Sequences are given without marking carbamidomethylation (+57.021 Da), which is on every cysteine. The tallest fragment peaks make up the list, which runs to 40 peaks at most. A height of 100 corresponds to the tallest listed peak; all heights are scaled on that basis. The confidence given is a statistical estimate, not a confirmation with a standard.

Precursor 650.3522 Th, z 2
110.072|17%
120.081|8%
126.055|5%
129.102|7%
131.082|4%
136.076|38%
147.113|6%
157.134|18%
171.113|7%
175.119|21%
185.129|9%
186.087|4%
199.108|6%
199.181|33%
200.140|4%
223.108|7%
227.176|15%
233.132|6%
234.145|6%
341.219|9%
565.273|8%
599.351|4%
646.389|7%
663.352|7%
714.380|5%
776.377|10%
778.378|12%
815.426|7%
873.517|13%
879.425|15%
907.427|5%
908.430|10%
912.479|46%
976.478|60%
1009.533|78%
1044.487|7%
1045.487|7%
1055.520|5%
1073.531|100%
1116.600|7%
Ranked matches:
* LIPPTDEVM(+15.99)LR	near certain
Precursor mass error: -0.4 ppm
Intensity explained: 66%
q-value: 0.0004
Observed mass: 1298.690 Da
Residues whose order the peaks leave open: E7-L10
Fragment ions:
110.072|17% (none)
120.081|8% (none)
126.055|5% (none)
129.102|7% (none)
131.082|4% (none)
136.076|38% (none)
147.113|6% (none)
157.134|18% (none)
171.113|7% (internal PT-CO)
175.119|21% (y1)
185.129|9% (none)
186.087|4% (none)
199.108|6% (internal PT)
199.181|33% (a2)
200.140|4% (none)
223.108|7% (none)
227.176|15% (b2)
233.132|6% (none)
234.145|6% (none)
341.219|9% (none)
565.273|8% (none)
599.351|4% (y5-CH4SO)
646.389|7% (none)
663.352|7% (y5)
714.380|5% (y6-CH4SO)
776.377|10% (none)
778.378|12% (y6)
815.426|7% (y7-CH4SO)
873.517|13% (none)
879.425|15% (y7)
907.427|5% (none)
908.430|10% (none)
912.479|46% (y8-CH4SO)
976.478|60% (y8)
1009.533|78% (y9-CH4SO)
1044.487|7% (none)
1045.487|7% (none)
1055.520|5% (y9-H2O)
1073.531|100% (y9)
1116.600|7% (none)

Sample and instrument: Species in the dataset: Spodoptera frugiperda and Trichoplusia ni. Sample conditions: strain: Sf21; material: cells; extract: tryptic peptides, high pH reversed-phase prefractionated; method: MaxQuant Andromeda peak list, HCD FTMS. Protein cleavage by trypsin. The peak lists were processed by MaxQuant, which moves fragments of known charge to their 1+ m/z.